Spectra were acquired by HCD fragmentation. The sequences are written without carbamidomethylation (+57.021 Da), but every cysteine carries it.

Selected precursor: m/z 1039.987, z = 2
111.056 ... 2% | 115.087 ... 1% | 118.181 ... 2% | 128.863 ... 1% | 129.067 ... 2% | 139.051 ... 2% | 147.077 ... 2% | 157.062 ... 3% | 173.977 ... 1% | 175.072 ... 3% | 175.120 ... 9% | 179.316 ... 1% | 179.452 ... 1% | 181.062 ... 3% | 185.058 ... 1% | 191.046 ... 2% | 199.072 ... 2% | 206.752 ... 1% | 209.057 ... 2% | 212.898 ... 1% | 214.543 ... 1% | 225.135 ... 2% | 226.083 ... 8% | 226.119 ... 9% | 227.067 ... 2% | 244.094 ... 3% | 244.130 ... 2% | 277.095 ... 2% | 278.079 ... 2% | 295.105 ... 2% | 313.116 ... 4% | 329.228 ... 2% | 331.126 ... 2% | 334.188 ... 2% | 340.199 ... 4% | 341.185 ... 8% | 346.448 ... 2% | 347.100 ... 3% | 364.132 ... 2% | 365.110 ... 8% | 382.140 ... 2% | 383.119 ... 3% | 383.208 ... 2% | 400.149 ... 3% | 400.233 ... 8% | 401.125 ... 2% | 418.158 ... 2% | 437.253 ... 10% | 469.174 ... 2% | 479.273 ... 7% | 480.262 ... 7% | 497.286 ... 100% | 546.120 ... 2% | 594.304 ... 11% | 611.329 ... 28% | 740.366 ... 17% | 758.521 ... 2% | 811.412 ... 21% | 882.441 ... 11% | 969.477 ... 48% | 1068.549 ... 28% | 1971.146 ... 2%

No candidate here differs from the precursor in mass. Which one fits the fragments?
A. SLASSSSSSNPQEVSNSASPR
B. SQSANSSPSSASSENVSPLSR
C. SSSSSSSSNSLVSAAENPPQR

SSSSSSSSNSLVSAAENPPQR (C).

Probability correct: 0.99
What each peak is:
147.077 a(2)
157.062 b(2)-H2O
175.072 b(2)
175.120 y(1)
226.119 PQ internal
244.094 b(3)-H2O
331.126 b(4)-H2O
383.208 y(3)-NH3
400.233 y(3)
418.158 b(5)-H2O
479.273 y(4)-H2O
480.262 y(4)-NH3
497.286 y(4)
594.304 y(5)-NH3
611.329 y(5)
740.366 y(6)
811.412 y(7)
882.441 y(8)
969.477 y(9)
1068.549 y(10)